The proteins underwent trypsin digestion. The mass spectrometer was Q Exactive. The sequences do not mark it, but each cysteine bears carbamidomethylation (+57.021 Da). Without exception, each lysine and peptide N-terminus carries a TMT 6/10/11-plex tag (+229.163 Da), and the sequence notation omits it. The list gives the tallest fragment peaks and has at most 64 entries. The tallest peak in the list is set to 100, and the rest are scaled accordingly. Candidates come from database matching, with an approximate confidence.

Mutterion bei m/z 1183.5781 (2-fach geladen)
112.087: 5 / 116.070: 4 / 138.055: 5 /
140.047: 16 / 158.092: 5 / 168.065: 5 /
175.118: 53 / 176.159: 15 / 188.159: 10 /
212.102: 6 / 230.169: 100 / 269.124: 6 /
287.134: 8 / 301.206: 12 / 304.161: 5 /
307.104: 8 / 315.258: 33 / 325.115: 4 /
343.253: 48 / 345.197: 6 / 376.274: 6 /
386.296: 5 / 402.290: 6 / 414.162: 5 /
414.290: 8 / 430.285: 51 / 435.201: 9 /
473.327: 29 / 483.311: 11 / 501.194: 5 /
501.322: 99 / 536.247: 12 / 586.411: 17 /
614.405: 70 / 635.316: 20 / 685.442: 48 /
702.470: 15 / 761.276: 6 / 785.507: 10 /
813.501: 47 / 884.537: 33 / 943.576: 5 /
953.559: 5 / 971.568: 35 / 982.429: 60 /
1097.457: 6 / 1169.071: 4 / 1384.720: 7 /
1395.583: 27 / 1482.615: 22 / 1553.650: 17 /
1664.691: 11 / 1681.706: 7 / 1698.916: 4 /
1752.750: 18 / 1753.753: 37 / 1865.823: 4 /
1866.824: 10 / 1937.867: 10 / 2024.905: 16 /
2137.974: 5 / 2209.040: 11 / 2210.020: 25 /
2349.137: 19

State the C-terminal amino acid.
Arginine (R).

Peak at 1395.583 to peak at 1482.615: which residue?
The step is 87.032; serine (S) has residue mass 87.032 and matches it.

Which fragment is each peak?
175.12: y(1), 304.16: y(2), 435.20: y(3), 536.25: y(4), 635.32: y(5), 982.43: y(8), 1097.46: y(9), 1395.58: y(12), 1482.62: y(13), 1553.65: y(14), 1681.71: y(15), 1752.75: y(16), 1865.82: y(17), 343.25: b(1), 430.29: b(2), 501.32: b(3), 614.41: b(4), 685.44: b(5), 813.50: b(6), 884.54: b(7), 971.57: b(8), 1384.72: b(12), 158.09: y(1)-NH3, 287.13: y(2)-NH3, 1664.69: y(15)-NH3, 483.31: b(3)-H2O, 953.56: b(8)-H2O, 315.26: a(1), 402.29: a(2), 473.33: a(3), 586.41: a(4), 785.51: a(6), 943.58: a(8), 212.10: internal PN, 414.16: internal PNSD, 501.19: internal PNSDS, 112.09: Imm-R-NH3, 230.17: intact tag, 1753.75: y(16) isotope

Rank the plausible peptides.
LSAIAQASPNSDSMEVTMER
Confidence: confident, 99%
Lower-ranked matches: none close